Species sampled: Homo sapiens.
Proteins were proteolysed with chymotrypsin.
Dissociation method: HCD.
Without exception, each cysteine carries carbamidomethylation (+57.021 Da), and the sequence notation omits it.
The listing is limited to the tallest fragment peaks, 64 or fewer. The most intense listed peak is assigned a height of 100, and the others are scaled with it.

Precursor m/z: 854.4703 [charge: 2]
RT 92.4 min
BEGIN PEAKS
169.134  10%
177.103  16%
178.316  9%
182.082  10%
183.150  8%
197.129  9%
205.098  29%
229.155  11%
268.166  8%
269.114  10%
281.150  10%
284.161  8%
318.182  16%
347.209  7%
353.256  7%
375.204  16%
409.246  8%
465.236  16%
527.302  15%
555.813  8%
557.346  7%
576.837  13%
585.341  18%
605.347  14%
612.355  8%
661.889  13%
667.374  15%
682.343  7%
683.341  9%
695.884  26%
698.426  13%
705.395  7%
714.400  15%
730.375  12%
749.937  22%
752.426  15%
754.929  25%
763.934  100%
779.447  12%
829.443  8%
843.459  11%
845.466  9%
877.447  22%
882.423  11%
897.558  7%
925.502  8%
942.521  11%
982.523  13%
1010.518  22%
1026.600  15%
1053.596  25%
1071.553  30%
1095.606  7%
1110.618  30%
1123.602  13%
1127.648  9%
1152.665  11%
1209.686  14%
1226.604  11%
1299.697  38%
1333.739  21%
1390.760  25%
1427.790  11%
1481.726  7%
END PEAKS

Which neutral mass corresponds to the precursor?
1706.926 Da, from (m/z − 1.00728) × 2.

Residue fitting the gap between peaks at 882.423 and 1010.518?
That is a gap of 128.095, so it matches lysine (K) (residue mass 128.095).

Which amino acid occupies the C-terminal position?
It is tyrosine (Y).

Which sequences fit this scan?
{"GFLGPIIKAETGDKVY": 0.99}

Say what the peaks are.
- a2, 177.103
- y1, 182.082
- b2, 205.098
- int. LGP, 268.166
- y2, 281.150
- b3, 318.182
- a4, 347.209
- b4, 375.204
- y3, 409.246
- b11-NH3++, 555.813
- a6, 557.346
- b6, 585.341
- y12++, 667.374
- y6, 682.343
- y13++, 695.884
- b7, 698.426
- b14-H2O++, 705.395
- b14++, 714.400
- y14++, 752.426
- b15-H2O++, 754.929
- b15++, 763.934
- precursor-H2O++, 845.466
- y8, 882.423
- b9, 897.558
- y9, 1010.518
- b10, 1026.600
- b11-NH3, 1110.618
- y10, 1123.602
- b11, 1127.648
- b13, 1299.697
- y12, 1333.739
- y13, 1390.760
- b14, 1427.790

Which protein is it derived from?
Ceruloplasmin (CP, P00450), residues 91 to 106.